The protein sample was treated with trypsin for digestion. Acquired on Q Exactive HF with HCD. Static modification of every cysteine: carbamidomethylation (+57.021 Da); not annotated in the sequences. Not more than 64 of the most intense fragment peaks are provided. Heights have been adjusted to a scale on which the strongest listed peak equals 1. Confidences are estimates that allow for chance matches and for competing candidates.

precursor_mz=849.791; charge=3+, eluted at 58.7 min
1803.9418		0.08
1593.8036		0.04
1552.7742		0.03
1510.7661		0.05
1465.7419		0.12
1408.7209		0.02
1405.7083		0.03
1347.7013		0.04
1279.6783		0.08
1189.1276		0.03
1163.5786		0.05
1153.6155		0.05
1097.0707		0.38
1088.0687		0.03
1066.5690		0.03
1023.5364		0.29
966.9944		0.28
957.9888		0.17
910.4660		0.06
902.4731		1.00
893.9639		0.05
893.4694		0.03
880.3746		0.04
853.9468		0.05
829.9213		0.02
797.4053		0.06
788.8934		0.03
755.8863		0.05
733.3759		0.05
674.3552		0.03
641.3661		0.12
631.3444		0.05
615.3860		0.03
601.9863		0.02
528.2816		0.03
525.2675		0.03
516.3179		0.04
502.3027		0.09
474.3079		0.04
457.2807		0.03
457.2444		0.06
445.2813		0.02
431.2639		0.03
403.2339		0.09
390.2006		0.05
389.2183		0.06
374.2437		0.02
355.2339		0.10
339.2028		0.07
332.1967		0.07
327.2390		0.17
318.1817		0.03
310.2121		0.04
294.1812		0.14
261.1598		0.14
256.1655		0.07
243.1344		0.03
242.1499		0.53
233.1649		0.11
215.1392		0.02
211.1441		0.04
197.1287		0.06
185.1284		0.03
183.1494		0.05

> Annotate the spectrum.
{"183.1494": "PL-CO internal", "185.1284": "AI internal", "211.1441": "PL internal", "215.1392": "LE-CO internal", "233.1649": "IF-CO internal", "242.1499": "b3", "243.1344": "LE internal", "256.1655": "AAI internal", "261.1598": "IF internal", "294.1812": "y2", "327.2390": "a4", "332.1967": "AIF internal", "339.2028": "PLQ internal", "355.2339": "b4", "374.2437": "IFL internal", "390.2006": "FLE internal", "403.2339": "AAIF internal", "445.2813": "AIFL internal", "457.2444": "y3", "474.3079": "a5", "502.3027": "b5", "525.2675": "PLQGE internal", "528.2816": "y4", "615.3860": "b6", "631.3444": "y12-H2O²⁺", "641.3661": "y5", "733.3759": "y14²⁺", "788.8934": "y15-NH3²⁺", "797.4053": "y15²⁺", "853.9468": "y16²⁺", "893.4694": "y17-H2O²⁺", "893.9639": "y17-NH3²⁺", "902.4731": "y17²⁺", "910.4660": "y8", "957.9888": "y18-H2O²⁺", "966.9944": "y18²⁺", "1023.5364": "y19²⁺", "1066.5690": "y9", "1088.0687": "y20-H2O²⁺", "1097.0707": "y20²⁺", "1153.6155": "y21²⁺", "1189.1276": "y22²⁺", "1279.6783": "y12", "1408.7209": "y13", "1465.7419": "y14", "1593.8036": "y15", "1803.9418": "y17"}

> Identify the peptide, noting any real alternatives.
VAAIFLEPLQGEGGVRPGDLAYFK - 99%